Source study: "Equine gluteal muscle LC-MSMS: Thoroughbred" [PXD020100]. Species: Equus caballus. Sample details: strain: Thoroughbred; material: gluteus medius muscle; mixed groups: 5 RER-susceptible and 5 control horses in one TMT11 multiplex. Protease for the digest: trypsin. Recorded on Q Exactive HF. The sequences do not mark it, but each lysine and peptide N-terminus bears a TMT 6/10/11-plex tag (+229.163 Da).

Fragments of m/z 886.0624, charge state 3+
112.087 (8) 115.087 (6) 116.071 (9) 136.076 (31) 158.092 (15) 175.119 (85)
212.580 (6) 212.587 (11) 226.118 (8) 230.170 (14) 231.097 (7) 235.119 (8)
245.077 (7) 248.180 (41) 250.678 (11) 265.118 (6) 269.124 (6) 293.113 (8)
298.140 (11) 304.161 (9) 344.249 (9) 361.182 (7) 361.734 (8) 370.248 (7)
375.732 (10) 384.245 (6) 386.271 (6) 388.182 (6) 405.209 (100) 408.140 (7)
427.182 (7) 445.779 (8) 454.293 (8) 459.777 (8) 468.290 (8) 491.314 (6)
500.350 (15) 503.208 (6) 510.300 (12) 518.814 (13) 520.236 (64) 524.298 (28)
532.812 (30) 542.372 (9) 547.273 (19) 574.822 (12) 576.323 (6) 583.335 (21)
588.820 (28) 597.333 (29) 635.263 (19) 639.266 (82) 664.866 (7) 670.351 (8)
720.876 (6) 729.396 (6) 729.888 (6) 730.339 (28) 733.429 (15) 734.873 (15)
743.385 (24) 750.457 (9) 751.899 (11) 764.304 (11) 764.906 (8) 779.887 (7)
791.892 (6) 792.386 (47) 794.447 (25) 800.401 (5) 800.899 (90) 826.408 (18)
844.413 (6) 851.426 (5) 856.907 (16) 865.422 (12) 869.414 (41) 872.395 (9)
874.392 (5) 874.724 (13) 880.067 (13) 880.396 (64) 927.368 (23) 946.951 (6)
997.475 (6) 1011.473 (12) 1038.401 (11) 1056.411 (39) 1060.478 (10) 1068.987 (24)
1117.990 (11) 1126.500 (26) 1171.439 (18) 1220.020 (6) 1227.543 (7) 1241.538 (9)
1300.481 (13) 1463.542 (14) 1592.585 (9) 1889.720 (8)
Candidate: RRPQPAEEYEDEYEDDTER
Confidence: confident
Could also be: n/a
Modifications: only the fixed ones | Precursor mass error: -8.8 ppm | Matched intensity: 66% | Bond coverage: 16 of 18 | From protein: Titin (TTN, A0A5F5PKC5) | Protein's organism: Equus caballus | Precursor neutral mass: 2655.165 Da | Order not fixed by the main ion series: P3-Q4, P5-A6
Assigned peaks: imm. R-NH3 at 112.087, imm. Y at 136.076, y(1)-NH3 at 158.092, y(1) at 175.119, internal-PQ at 226.118, intact tag at 230.170, internal-TE at 231.097, internal-ED at 245.077, internal-EY-CO at 265.118, internal-EY at 293.113, internal-PAE at 298.140, y(2) at 304.161, b(4)-NH3(2+) at 375.732, b(4)(2+) at 384.245, b(1) at 386.271, y(3)-NH3 at 388.182, y(3) at 405.209, internal-YED at 408.140, internal-PAEE at 427.182, b(6)-NH3(2+) at 459.777, b(6)(2+) at 468.290, y(4)-NH3 at 503.208, y(4) at 520.236, b(7)-NH3(2+) at 524.298, b(7)(2+) at 532.812, b(2) at 542.372, b(8)-NH3(2+) at 588.820, b(8)(2+) at 597.333, y(5) at 635.263, b(9)-NH3(2+) at 670.351, b(10)-NH3(2+) at 734.873, b(10)(2+) at 743.385, b(4)-NH3 at 750.457, y(6) at 764.304, b(11)-H2O(2+) at 791.892, b(11)-NH3(2+) at 792.386, b(11)(2+) at 800.899, b(12)-NH3(2+) at 856.907, b(12)(2+) at 865.422, p-H2O(3+) at 880.067, p-NH3(3+) at 880.396, y(7) at 927.368, b(13)(2+) at 946.951, b(14)(2+) at 1011.473, y(8)-H2O at 1038.401, y(8) at 1056.411, b(15)-NH3(2+) at 1060.478, b(15)(2+) at 1068.987, b(16)-NH3(2+) at 1117.990, b(16)(2+) at 1126.500, y(9) at 1171.439, b(18)(2+) at 1241.538, y(10) at 1300.481, y(11) at 1463.542, y(12) at 1592.585, y(15) at 1889.720